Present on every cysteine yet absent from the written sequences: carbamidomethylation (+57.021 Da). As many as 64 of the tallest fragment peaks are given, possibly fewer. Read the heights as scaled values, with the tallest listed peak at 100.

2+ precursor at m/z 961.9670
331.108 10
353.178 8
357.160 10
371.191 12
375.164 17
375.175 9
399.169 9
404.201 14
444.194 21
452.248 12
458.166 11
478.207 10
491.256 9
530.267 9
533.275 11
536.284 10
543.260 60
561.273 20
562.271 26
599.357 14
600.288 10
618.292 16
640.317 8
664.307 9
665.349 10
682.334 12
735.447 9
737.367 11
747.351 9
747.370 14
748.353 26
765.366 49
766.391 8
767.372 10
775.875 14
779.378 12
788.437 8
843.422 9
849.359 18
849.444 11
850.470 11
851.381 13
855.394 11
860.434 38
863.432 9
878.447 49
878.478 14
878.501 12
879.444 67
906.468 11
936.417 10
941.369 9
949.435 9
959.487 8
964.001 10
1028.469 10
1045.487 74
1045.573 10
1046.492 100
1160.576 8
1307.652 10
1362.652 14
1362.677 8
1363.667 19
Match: ITCSVGFIPVDGCICPK [90%]
PTMs: only the fixed ones | Formula: C83H135N21O25S3 | Precursor mass error: +4.9 ppm | Bond coverage: 7 of 16 | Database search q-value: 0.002 | Protein's organism: Homo sapiens | Cleavage: one end was not made by the enzyme | Order not shown by the fragments: I1-C3, S4-V5, P9-V10, D11-I14, C15-K17
What each peak is: b3-H2O 357.160, b3 375.175, y3 404.201, b4-H2O 444.194, a5 533.275, b5-H2O 543.260, b5 561.273, b6-H2O 600.288, b6 618.292, a7 737.367, b7-H2O 747.351, b7 765.366, y7 849.359, b8-H2O 860.434, b8 878.447, y9-NH3 1028.469, y9 1045.487, y12 1362.652, y12+i 1363.667

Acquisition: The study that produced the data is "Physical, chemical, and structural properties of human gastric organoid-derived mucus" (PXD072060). Species in the dataset: Homo sapiens and Sus scrofa domesticus. Mucus proteins digested with S-Trap; nanoLC on a μPAC column (water/80% acetonitrile, 0.1% formic acid, 95 min gradient) with a Vanquish Neo coupled to a timsTOF Pro in PASEF mode. Digestion was done with trypsin. Instrument: Bruker Daltonics timsTOF series.